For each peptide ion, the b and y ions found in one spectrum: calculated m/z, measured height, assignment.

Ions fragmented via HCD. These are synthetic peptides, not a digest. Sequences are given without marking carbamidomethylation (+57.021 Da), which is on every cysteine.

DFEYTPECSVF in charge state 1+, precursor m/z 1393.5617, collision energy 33
166.086/2.0 y1,
263.103/46.0 b2,
265.155/6.0 y2,
392.145/86.0 b3,
512.217/22.0 y4,
656.256/41.0 b5,
738.313/100.0 y6,
839.360/13.0 y7,
882.352/2.0 b7

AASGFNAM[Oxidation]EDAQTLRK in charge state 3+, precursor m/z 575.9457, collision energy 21
143.081/18.0 b2,
230.114/4.0 b3,
554.277/3.0 y9(2+),
589.795/5.0 y10(2+),
646.817/15.0 y11(2+),
720.351/13.0 y12(2+),
748.862/27.0 y13(2+),
792.378/100.0 y14(2+),
827.896/7.0 y15(2+)

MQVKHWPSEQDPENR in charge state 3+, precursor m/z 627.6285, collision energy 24
175.119/2.0 y1,
258.132/5.0 y4(2+),
260.106/29.0 b2,
289.162/17.0 y2,
315.646/1.0 y5(2+),
359.175/8.0 b3,
379.675/1.0 y6(2+),
405.708/12.0 b6(2+),
418.204/1.0 y3,
454.234/6.0 b7(2+),
487.270/1.0 b4,
497.750/7.0 b8(2+),
515.257/99.0 y4,
536.239/72.0 y9(2+),
562.271/20.0 b9(2+),
624.329/12.0 b5,
626.301/20.0 b10(2+),
629.278/26.0 y10(2+),
630.284/28.0 y5,
683.814/100.0 b11(2+),
697.808/10.0 y11(2+),
758.343/19.0 y6,
761.855/18.0 y12(2+),
796.862/14.0 b13(2+),
810.408/37.0 b6,
811.390/72.0 y13(2+),
853.883/2.0 b14(2+),
875.419/11.0 y14(2+),
887.385/12.0 y7,
974.417/13.0 y8,
994.493/1.0 b8,
1071.470/21.0 y9,
1123.535/3.0 b9

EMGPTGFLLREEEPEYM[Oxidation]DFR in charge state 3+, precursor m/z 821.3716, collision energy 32
175.119/11.0 y1,
261.090/7.0 b2,
322.187/100.0 y2,
437.214/3.0 y3,
487.208/36.0 y7(2+),
584.250/6.0 y4,
747.313/19.0 y5,
758.822/10.0 y11(2+),
793.880/7.0 b14(2+),
815.364/21.0 y12(2+),
871.906/30.0 y13(2+),
876.356/7.0 y6,
945.441/20.0 y14(2+),
973.408/43.0 y7,
973.951/53.0 y15(2+),
1024.475/25.0 y16(2+),
1073.001/17.0 y17(2+),
1101.512/59.0 y18(2+),
1489.699/4.0 b13

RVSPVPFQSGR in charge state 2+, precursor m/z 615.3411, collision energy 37
175.119/52.0 y1,
232.140/9.0 y2,
256.177/10.0 b2,
318.695/6.0 b6(2+),
319.172/6.0 y3,
343.209/16.0 b3,
346.180/9.0 y6(2+),
447.231/5.0 y4,
539.330/100.0 b5,
594.299/4.0 y5,
636.383/3.0 b6,
691.352/77.0 y6,
783.451/22.0 b7,
790.421/10.0 y7,
887.473/73.0 y8,
911.510/14.0 b8,
974.505/70.0 y9,
998.542/6.0 b9,
1055.563/10.0 b10,
1073.574/57.0 y10

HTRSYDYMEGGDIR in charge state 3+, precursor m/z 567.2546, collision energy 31
175.119/15.0 y1,
239.114/3.0 b2,
288.203/100.0 y2,
380.672/53.0 b6(2+),
389.182/9.0 y7(2+),
395.215/2.0 b3,
403.230/3.0 y3,
460.251/10.0 y4,
462.204/35.0 b7(2+),
517.273/38.0 y5,
527.724/13.0 b8(2+),
528.227/7.0 y9(2+),
592.245/18.0 b9(2+),
620.756/3.0 b10(2+),
645.310/3.0 b5,
646.315/47.0 y6,
649.267/2.0 b11(2+),
706.780/18.0 b12(2+),
731.325/4.0 y12(2+),
760.337/22.0 b6,
777.356/36.0 y7,
781.849/11.0 y13(2+),
923.401/26.0 b7,
940.419/7.0 y8,
1054.441/8.0 b8,
1055.446/5.0 y9,
1412.554/1.0 b12

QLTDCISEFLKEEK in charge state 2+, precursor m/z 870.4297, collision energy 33
147.113/24.0 y1,
242.150/48.0 b2,
276.155/31.0 y2,
343.198/17.0 b3,
405.198/37.0 y3,
458.225/39.0 b4,
533.293/68.0 y4,
561.806/3.0 y9(2+),
618.255/7.0 b5,
641.821/16.0 y10(2+),
646.377/36.0 y5,
699.334/7.0 y11(2+),
731.339/3.0 b6,
749.858/17.0 y12(2+),
793.445/38.0 y6,
797.377/6.0 b13(2+),
806.400/7.0 y13(2+),
922.488/20.0 y7,
1009.520/100.0 y8,
1122.604/29.0 y9,
1207.566/2.0 b10,
1282.635/22.0 y10,
1397.662/25.0 y11,
1498.709/41.0 y12,
1611.793/3.0 y13

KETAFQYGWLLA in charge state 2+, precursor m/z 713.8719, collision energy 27
203.139/74.0 y2,
258.145/3.0 b2,
316.223/8.0 y3,
359.193/3.0 b3,
430.230/7.0 b4,
463.224/4.0 b8(2+),
502.302/2.0 y4,
556.264/42.0 b9(2+),
577.298/14.0 b5,
612.806/29.0 b10(2+),
669.348/8.0 b11(2+),
705.357/17.0 b6,
722.387/2.0 y6,
850.446/3.0 y7,
868.420/13.0 b7,
925.441/25.0 b8,
1111.521/71.0 b9,
1224.605/100.0 b10

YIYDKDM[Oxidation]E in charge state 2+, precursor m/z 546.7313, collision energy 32
148.060/2.0 y1,
277.155/19.0 b2,
295.096/2.0 y2,
410.123/5.0 y3,
538.218/17.0 y4,
653.245/21.0 y5,
816.308/100.0 y6,
929.392/10.0 y7

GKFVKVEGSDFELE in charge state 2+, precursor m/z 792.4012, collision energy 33
148.060/60.0 y1,
186.124/51.0 b2,
261.145/100.0 y2,
333.192/29.0 b3,
432.261/43.0 b4,
524.277/30.0 b10(2+),
560.355/16.0 b5,
597.811/14.0 b11(2+),
659.424/21.0 b6,
662.333/25.0 b12(2+),
718.875/6.0 b13(2+),
788.466/18.0 b7,
845.488/6.0 b8,
925.379/2.0 y8,
932.520/7.0 b9,
1047.547/27.0 b10,
1152.542/6.0 y10,
1194.615/19.0 b11,
1251.610/5.0 y11,
1323.658/44.0 b12,
1398.679/3.0 y12,
1436.742/2.0 b13